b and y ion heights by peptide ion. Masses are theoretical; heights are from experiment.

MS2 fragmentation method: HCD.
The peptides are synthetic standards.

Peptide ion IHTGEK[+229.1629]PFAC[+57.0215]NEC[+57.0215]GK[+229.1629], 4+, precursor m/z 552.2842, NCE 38
251.150; 40 "b2"
297.168; 5 "y3^2"
331.529; 2 "b7^3"
352.198; 8 "b3"
376.276; 27 "y1"
404.231; 3 "b9^3"
433.297; 100 "y2"
448.264; 34 "b6^2"
496.790; 6 "b7^2"
538.262; 2 "b5"
570.324; 16 "b8^2"
593.328; 54 "y3"
605.843; 20 "b9^2"
685.858; 8 "b10^2"
722.370; 8 "y4"
742.880; 5 "b11^2"
836.413; 4 "y5"
895.520; 3 "b6"

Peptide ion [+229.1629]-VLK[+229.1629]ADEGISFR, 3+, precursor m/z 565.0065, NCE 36
175.119; 71 "y1"
329.239; 29 "b1"
400.294; 14 "b3^2"
493.326; 100 "b5^2"
557.847; 29 "b6^2"
579.325; 29 "y5"
586.358; 57 "b7^2"
642.900; 43 "b8^2"
682.890; 43 "y10^2"
686.416; 43 "b9^2"
708.367; 57 "y6"
759.950; 29 "b10^2"

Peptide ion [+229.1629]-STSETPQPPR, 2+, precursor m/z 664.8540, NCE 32
175.119; 9 "y1"
272.172; 2 "y2"
317.202; 20 "b1"
369.224; 31 "y3"
418.250; 12 "b2"
497.283; 2 "y4"
505.282; 9 "b3"
594.336; 26 "y5"
634.325; 57 "b4"
695.383; 53 "y6"
735.372; 62 "b5"
824.426; 8 "y7"
911.458; 22 "y8"
960.484; 100 "b7"
1012.506; 33 "y9"
1057.536; 2 "b8"

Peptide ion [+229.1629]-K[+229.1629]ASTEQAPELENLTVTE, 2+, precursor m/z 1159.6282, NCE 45
148.060; 18 "y1"
249.108; 36 "y2"
587.428; 100 "b1"
636.372; 18 "b8^2"
658.465; 36 "b2"
700.893; 61 "b9^2"
745.497; 27 "b3"
757.435; 3 "b10^2"
846.545; 24 "b4"
975.588; 67 "b5"
1103.646; 79 "b6"
1174.683; 27 "b7"

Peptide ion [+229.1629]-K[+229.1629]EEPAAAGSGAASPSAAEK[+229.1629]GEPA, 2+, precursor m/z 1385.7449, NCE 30
587.428; 12 "b1"
716.471; 11 "b2"
730.430; 14 "y5"
845.513; 35 "b3"
859.472; 7 "y6"
930.509; 8 "y7"
1001.547; 4 "y8"
1013.603; 7 "b5"
1021.034; 2 "b18^2"
1084.640; 10 "b6"
1088.578; 2 "y9"
1155.677; 11 "b7"
1185.631; 24 "y10"
1199.663; 29 "b19^2"
1212.699; 3 "b8"
1228.173; 12 "b20^2"
1272.663; 9 "y11"
1292.695; 100 "b21^2"
1299.731; 5 "b9"
1341.221; 3 "b22^2"
1343.700; 5 "y12"
1356.752; 3 "b10"
1414.738; 1 "y13"
1427.789; 3 "b11"
1471.759; 3 "y14"
1498.827; 7 "b12"
1558.791; 2 "y15"
1585.859; 8 "b13"
1615.812; 2 "y16"
1686.850; 2 "y17"
1757.887; 2 "y18"
1925.977; 2 "y20"

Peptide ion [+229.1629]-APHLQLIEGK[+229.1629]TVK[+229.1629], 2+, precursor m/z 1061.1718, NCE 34
301.207; 38 "b1"
376.276; 35 "y1"
398.260; 5 "b2"
475.344; 7 "y2"
535.319; 19 "b3"
576.392; 10 "y3"
648.403; 17 "b4"
737.474; 3 "y9^2"
773.479; 6 "b10^2"
776.462; 16 "b5"
794.016; 9 "y10^2"
824.003; 8 "b11^2"
862.545; 7 "y11^2"
873.538; 3 "b12^2"
889.546; 16 "b6"
911.072; 100 "y12^2"
933.650; 4 "y4"
990.671; 22 "y5"
1002.630; 6 "b7"
1119.714; 14 "y6"
1131.672; 8 "b8"
1232.798; 9 "y7"
1345.882; 10 "y8"
1473.940; 7 "y9"
1821.136; 4 "y12"

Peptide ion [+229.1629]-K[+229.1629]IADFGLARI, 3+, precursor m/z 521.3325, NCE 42
132.102; 4 "y1"
288.203; 3 "y2"
294.218; 31 "b1^2"
350.760; 16 "b2^2"
359.240; 5 "y3"
386.278; 12 "b3^2"
443.792; 100 "b4^2"
472.324; 2 "y4"
517.326; 16 "b5^2"
529.346; 7 "y5"
545.837; 84 "b6^2"
587.428; 4 "b1"
602.379; 25 "b7^2"
637.897; 12 "b8^2"
676.414; 34 "y6"
791.441; 4 "y7"
862.478; 11 "y8"
886.576; 1 "b4"
975.562; 5 "y9"
1090.666; 3 "b6"

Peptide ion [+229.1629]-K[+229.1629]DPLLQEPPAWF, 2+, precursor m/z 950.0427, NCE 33
352.166; 11 "y2"
520.255; 13 "y4"
577.371; 29 "b6^2"
587.428; 13 "b1"
617.308; 100 "y5"
641.892; 59 "b7^2"
690.419; 52 "b8^2"
702.455; 59 "b2"
738.945; 3 "b9^2"
774.464; 16 "b10^2"
799.508; 1 "b3"
867.503; 2 "b11^2"
912.592; 10 "b4"
1025.676; 13 "b5"
1153.734; 16 "b6"
1282.777; 29 "b7"